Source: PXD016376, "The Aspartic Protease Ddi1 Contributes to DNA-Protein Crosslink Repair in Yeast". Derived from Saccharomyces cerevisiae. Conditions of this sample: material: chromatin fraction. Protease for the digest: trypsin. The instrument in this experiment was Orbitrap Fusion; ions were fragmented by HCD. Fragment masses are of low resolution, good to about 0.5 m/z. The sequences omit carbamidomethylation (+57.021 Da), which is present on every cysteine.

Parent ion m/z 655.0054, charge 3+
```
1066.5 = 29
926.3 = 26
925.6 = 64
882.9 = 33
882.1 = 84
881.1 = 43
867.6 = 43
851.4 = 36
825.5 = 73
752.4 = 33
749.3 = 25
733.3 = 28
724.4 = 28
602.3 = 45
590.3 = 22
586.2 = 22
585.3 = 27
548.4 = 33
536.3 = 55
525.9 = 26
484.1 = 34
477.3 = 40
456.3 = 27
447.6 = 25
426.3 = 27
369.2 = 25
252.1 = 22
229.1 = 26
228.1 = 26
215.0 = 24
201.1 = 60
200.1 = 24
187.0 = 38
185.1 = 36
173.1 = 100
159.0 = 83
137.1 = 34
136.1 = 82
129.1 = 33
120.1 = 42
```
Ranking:
#1 ISIFEAVHGSAPDIAGQDK(+8) - 99%
Calculated mass: 1961.9938 Da
Error: +0.3 ppm
Explained intensity: 40%
Backbone bonds with an ion: 8 of 18
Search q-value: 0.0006
Source protein: Isocitrate dehydrogenase [NAD] subunit 2, mitochondrial (IDH2, P28241)
Protein positions: 289-307
Protein's organism: Saccharomyces cerevisiae
Order not shown by the fragments: F4-E5, A6-V7, G9-A11, P12-A15, G16-K19
Fragment assignments: 120.1: F immonium; 173.1: a2; 201.1: b2; 228.1: y4++; 252.1: y2-H2O; 426.3: y8++; 590.3: b5; 602.3: y12++; 825.5: y16++; 851.4: y8; 882.1: y17++; 925.6: y18++; 1066.5: y11